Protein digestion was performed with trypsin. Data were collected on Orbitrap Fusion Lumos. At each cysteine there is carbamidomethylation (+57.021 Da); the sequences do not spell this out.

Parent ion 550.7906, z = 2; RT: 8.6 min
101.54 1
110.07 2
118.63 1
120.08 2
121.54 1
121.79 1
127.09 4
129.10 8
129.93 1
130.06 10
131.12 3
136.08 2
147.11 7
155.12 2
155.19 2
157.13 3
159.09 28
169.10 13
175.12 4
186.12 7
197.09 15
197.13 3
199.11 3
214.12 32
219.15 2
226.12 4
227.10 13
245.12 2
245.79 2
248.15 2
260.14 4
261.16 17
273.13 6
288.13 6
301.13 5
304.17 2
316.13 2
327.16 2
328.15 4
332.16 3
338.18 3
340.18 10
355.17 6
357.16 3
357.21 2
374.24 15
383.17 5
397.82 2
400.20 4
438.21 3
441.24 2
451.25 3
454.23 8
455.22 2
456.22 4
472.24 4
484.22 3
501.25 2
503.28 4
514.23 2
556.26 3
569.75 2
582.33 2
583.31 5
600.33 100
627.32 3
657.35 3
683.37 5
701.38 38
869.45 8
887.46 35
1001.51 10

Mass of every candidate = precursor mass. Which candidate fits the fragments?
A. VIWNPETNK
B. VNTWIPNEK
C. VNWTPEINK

C, i.e. VNWTPEINK. The number of matched b and y ions is 3 for A, 6 for B and 11 for C.

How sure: 0.99
Ion assignments: 600.33 = y5+, 701.38 = y6+, 887.46 = y7+, 214.12 = b2+, 159.09 = imm W, 261.16 = y2+, 374.24 = y3+, 197.09 = b2-NH3+, 227.10 = internal PE, 340.18 = internal PEI, 1001.51 = y8+, 869.45 = y7-H2O+, 129.10 = y1-H2O+, 454.23 = internal PEIN, 186.12 = a2+, 147.11 = y1+, 273.13 = internal NW-CO, 288.13 = internal WT, 301.13 = internal NW, 683.37 = y6-H2O+, 383.17 = b3-NH3+, 583.31 = y5-NH3+, 260.14 = internal WT-CO, 400.20 = b3+, 328.15 = internal TPE, 503.28 = y4+, 199.11 = internal TP, 484.22 = b4-NH3+, 582.33 = y5-H2O+, 357.21 = y3-NH3+, 501.25 = b4+